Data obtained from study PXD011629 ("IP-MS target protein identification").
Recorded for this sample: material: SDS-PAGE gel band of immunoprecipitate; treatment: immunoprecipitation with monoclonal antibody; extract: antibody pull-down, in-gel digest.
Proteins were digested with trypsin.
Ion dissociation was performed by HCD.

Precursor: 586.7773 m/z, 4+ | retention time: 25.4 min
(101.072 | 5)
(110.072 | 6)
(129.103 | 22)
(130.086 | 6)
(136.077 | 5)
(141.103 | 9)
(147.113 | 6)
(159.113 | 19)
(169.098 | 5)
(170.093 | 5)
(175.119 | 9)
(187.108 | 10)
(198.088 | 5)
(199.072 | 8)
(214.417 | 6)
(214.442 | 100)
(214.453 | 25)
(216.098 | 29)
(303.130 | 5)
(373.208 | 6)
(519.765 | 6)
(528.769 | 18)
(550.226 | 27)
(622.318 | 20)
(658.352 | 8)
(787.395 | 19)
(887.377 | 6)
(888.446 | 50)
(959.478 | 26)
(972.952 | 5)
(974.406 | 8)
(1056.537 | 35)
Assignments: 147.113 -> y1, 373.208 -> y3, 658.352 -> y5, 787.395 -> y6, 888.446 -> y7, 959.478 -> y8, 1056.537 -> y9, 528.769 -> y9++, 187.108 -> b2, 129.103 -> y1-H2O, 130.086 -> y1-NH3, 519.765 -> y9-H2O++, 169.098 -> b2-H2O, 159.113 -> a2, 198.088 -> internal SQ-H2O, 216.098 -> internal SQ, 303.130 -> internal SQS, 101.072 -> Q immonium
Ranked matches:
1. VSQSPSKDSEENPATEERPEK - very likely, 90%
Chemical formula: C95H154N28O41 | Calculated mass: 2343.0826 Da | Mass error: -1.1 ppm | Protein match: Syntaxin-18 (STX18, Q9P2W9) | Location: 186-206 | Measured neutral mass: 2343.080 Da